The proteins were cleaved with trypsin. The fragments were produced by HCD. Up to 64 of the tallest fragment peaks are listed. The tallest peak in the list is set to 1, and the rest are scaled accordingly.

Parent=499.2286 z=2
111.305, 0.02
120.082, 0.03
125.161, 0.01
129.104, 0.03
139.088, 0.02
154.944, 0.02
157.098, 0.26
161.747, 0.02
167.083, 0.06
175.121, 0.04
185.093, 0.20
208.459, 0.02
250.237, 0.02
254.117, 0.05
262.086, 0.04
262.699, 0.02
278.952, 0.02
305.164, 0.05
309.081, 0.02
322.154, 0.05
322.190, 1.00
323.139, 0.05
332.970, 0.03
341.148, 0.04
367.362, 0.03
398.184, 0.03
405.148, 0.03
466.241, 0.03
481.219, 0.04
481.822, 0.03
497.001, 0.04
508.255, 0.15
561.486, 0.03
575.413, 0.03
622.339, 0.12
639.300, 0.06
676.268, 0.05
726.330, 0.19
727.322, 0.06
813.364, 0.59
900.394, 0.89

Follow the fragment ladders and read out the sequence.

Precursor m/z = 499.2286, charge = 2+, neutral mass = 996.443 Da.

Series: y; read from: C-terminus; start: water plus a proton (19.018):
y1 175.121: +156.103 = R
y2 322.190: +147.069 = F
y(n) 508.255: +186.065 = a gap that may be W, or A + D, or E + G (this step gives no order)
y(n) 639.300: +131.045 = M
y(n) 726.330: +87.030 = S
y(n) 813.364: +87.034 = S
y(n) 900.394: +87.030 = S
Spacing between the final y ion and MH+: 97.06 = P

Here is the b series, read from the N-terminus and starting from a proton (1.007):
b2 185.093: +184.086 = a gap that may be P + S (this step gives no order)
b(n) 676.268: +491.175 = an unassigned stretch
From the last b ion to the whole peptide (MH+, less water): 303.17 = a gap that may be F + R (this step gives no order)

These singly charged ions give only part of the sequence: PSSSM[186.065]FR.

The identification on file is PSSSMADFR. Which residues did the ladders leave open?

AD weighs 186.064, for the gap of 186.065.
Calculated mass 996.433 Da; observed 996.443 Da.

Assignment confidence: confident
Fragment assignments: 322.19 y2; 900.39 y8; 813.36 y7; 157.10 a2; 185.09 b2; 726.33 y6; 508.26 y4; 167.08 b2-H2O; 639.30 y5; 305.16 y2-NH3; 254.12 b3-H2O; 676.27 b7; 175.12 y1; 341.15 b4-H2O; 120.08 imm F; 398.18 y7-H2O++; 405.15 internal-SMAD